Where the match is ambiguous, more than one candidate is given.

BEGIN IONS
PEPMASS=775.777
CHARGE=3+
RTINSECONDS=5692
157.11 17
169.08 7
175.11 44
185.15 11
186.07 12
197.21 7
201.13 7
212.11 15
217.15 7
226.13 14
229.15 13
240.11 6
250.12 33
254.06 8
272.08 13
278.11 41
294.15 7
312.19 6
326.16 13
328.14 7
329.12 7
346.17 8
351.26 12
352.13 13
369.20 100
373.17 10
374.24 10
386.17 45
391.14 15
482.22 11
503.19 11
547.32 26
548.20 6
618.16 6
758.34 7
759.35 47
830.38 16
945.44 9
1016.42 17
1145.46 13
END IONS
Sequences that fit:
1) ALEAGKNVLVEKPFTPTLAQAK, probability 0.60
Explained peaks: 346.17: y(3), 185.15: b(2), 201.13: y(2)-17, 328.14: y(3)-18, 157.11: a(2)

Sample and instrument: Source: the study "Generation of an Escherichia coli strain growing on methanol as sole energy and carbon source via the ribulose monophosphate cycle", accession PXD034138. In terms of species, the sample is from Escherichia coli. Sample conditions: material: cells. The peptides result from digestion with trypsin. Instrument: Orbitrap Fusion Lumos. Fragment tolerance: 0.5 m/z.